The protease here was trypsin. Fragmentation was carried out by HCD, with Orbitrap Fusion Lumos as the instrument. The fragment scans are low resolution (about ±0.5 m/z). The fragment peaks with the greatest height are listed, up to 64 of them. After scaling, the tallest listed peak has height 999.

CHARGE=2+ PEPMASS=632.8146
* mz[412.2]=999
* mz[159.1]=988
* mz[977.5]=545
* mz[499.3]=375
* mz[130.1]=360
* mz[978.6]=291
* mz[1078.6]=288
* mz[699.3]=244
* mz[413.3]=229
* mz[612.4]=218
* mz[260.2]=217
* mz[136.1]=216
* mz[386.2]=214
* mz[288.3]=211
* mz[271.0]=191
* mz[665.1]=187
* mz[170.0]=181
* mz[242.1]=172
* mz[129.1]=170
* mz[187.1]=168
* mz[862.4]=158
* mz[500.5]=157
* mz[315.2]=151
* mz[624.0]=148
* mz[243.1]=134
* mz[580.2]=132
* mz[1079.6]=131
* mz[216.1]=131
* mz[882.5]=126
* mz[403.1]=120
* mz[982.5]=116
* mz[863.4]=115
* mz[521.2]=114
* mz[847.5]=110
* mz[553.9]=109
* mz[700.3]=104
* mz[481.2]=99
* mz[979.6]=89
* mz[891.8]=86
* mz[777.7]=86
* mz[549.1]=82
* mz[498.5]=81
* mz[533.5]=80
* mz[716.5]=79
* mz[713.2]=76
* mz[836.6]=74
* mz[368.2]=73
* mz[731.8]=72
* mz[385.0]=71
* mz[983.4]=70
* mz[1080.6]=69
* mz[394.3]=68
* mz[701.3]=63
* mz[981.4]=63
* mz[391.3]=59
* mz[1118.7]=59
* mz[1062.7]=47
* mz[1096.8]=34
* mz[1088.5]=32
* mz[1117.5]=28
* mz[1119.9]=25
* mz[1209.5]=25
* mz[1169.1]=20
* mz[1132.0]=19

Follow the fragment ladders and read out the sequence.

The precursor has m/z 632.8146 and charge 2+, which gives a neutral mass of 1263.615 Da.

The y series is read from the C-terminus and starts from water plus a proton (19.018):
y 315.2: +296.2 = a stretch of undetermined residues
y 412.2: +97.0 = P
y 499.3: +87.1 = S
y 612.4: +113.1 = L/I
y 699.3: +86.9 = S
y 862.4: +163.1 = Y
y 977.5: +115.1 = D
y 1078.6: +101.1 = T
MH+ exceeds the last y ion by 186.0, corresponding to W

b ions: N-terminus first, starting mass one proton (1.007):
b2 288.3: +287.3 = a gap (could be M + R, or T + W, in either order)
b3 403.1: +114.8 = D
b 1118.7: +715.6 = a stretch of undetermined residues
From the last b ion up to MH+ less water: 127.9 = K/Q

Between the cleavages of b 1118.7 and y 315.2, by the precursor mass: 168.3 = a gap (could be A + P, in either order)

Combined: WTDYSLSP[gap 168.3](K/Q). These steps give only the mass of each gap. Any L could be I.

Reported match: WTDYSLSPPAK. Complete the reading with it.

168.3: PA, 168.090 by calculation
Total: 1263.614 Da calculated, 1263.615 Da from the precursor.

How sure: 99%
Matched peaks:
* 412.2 = y4
* 977.5 = y9
* 499.3 = y5
* 130.1 = y1-NH3
* 978.6 = y9 M+1
* 1078.6 = y10
* 699.3 = y7
* 413.3 = y4 M+1
* 612.4 = y6
* 260.2 = a2
* 136.1 = imm Y
* 288.3 = b2
* 129.1 = y1-H2O
* 862.4 = y8
* 500.5 = y5 M+1
* 315.2 = y3
* 624.0 = parent-H2O 2+
* 1079.6 = y10 M+1
* 403.1 = b3
* 700.3 = y7 M+1
* 394.3 = y4-H2O
* 1118.7 = b10